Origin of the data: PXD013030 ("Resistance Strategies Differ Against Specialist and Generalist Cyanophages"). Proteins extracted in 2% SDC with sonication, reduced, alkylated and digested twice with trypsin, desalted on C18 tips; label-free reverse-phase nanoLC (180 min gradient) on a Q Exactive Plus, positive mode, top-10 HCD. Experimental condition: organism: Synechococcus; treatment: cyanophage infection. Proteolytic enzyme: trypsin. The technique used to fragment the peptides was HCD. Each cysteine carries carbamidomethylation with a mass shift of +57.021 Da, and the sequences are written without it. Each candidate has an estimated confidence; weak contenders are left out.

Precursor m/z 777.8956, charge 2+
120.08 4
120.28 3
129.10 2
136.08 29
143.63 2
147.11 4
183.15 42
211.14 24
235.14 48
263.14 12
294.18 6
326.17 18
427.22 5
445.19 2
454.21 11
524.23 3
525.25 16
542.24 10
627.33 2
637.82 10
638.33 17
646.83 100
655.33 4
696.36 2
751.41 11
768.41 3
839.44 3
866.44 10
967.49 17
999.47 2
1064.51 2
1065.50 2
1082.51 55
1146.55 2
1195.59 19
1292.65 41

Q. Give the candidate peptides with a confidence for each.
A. YVPLDTDLLACFK
How sure: almost certain

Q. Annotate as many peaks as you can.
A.
646.83 y11++
1082.51 y9
235.14 a2
183.15 internal PL-CO
1292.65 y11
136.08 immonium Y
211.14 internal PL
1195.59 y10
326.17 internal PLD
638.33 y5
967.49 y8
525.25 y4
263.14 b2
751.41 y6
454.21 y3
637.82 y11-H2O++
542.24 internal PLDTD
866.44 y7
294.18 y2
427.22 internal PLDT
120.08 immonium F
655.33 internal PLDTDL
147.11 y1
129.10 y1-H2O
1065.50 y9-H2O isotope
1064.51 y9-H2O
696.36 y12++
445.19 internal LDTD

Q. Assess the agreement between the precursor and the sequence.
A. theoretical_mz=777.8973; error=-2.1 ppm.